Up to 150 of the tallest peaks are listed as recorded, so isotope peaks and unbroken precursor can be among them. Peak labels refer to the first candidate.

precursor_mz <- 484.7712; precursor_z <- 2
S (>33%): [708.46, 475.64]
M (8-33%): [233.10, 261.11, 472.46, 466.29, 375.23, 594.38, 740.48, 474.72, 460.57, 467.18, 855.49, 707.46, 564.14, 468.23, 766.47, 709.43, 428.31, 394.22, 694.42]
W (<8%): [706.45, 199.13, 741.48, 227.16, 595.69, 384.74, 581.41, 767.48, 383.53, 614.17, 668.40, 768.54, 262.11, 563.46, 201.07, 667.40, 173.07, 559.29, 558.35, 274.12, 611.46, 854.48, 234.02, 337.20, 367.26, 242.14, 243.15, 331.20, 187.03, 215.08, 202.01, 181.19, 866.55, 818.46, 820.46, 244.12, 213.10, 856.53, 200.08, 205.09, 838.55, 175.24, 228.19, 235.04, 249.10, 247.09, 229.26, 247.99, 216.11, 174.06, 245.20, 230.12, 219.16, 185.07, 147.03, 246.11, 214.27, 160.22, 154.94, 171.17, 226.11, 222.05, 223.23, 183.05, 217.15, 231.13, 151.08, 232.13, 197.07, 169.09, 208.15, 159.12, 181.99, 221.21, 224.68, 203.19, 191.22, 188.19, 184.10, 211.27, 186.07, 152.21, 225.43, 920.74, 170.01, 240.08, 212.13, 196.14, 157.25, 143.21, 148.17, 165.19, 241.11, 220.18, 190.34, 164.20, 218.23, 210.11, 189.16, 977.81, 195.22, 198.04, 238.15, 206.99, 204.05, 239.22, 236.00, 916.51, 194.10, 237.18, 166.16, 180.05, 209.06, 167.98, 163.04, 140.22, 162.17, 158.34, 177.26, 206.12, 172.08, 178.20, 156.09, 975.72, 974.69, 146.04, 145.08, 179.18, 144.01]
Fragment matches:
- 337.20: y3 +GEK[Label:2H(4)]
- 394.22: y4 +G
- 594.38: y6 +LS
- 708.46: y7 +N
- 855.49: y8 +F
- 428.31: y8++
- 261.11: b2 +IF
- 375.23: b3 +N
- 558.35: b5-NH3
- 233.10: a2
- 475.64: parent-H2O++
- 709.43: y7 M+1
- 856.53: y8 M+1
What it could be:
  IFNLSGGEK[Label:2H(4)] [very high]
Theoretical neutral mass: 967.5277 Da
Mass error: +0.2 ppm
Backbone bonds with an ion: 5 of 8
Protein's organism: Homo sapiens
Precursor neutral mass: 967.528 Da
Order not fixed by the main ion series: L4-S5, G7-K9

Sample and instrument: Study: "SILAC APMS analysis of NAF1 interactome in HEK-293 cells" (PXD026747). Sample origin: Homo sapiens. Sample details: strain: Flp-In T-REx 293; material: cells; time: 3 h induction. The peptides come from proteins digested with trypsin. Which instrument? LTQ Orbitrap Elite. Fragment masses are of low resolution, good to about 0.5 m/z.